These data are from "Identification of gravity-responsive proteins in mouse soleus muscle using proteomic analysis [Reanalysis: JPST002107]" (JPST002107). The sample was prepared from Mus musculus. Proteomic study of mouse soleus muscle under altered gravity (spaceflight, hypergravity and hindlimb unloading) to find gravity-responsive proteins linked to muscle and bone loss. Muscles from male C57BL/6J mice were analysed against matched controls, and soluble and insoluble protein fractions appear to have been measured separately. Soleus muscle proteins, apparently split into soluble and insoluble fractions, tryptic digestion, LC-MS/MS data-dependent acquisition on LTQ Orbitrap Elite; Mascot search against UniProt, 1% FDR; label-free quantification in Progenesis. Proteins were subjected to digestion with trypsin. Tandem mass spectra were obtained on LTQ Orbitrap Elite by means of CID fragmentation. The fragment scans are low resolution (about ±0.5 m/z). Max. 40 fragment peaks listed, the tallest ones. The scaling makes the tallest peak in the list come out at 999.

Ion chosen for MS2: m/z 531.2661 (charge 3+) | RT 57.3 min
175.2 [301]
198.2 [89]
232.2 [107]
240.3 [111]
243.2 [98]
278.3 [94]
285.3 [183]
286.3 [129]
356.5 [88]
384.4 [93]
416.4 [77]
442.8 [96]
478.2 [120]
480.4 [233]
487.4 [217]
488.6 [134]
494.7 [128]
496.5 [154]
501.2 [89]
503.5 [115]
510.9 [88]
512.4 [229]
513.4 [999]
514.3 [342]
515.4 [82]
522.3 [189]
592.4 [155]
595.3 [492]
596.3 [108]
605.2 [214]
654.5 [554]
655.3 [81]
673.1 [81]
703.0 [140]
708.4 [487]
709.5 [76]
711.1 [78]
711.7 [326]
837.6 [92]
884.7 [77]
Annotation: 278.3 [y2 +MK]; 480.4 [y4 +AM]; 595.3 [y5 +D]; 708.4 [y6 +L]; 837.6 [y7 +E]; 605.2 [y10^2 +KNE]; 654.5 [y11^2 +V]; 711.7 [y12^2 +N]; 285.3 [b2 +(cam)-LN]; 384.4 [b3 +V]; 512.4 [b4 +K]; 884.7 [b7 +NEE]; 442.8 [b7^2]; 592.4 [b10^2 +LDA]; 356.5 [a3]; 596.3 [y5 isotope]; 709.5 [y6 isotope]
Interpretation: (cam)-LNVKNEELDAMMK - 0.85
Modifications: carbamidomethylation on the N-terminus
Molecular formula: C66H114N18O23S2
Calculated mass: 1590.7746 Da
Precursor mass error: +1.2 ppm
Share of listed intensity explained: 48%
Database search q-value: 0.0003
Neutral mass: 1590.776 Da
Residues whose order the peaks leave open: N5-E6, M12-K13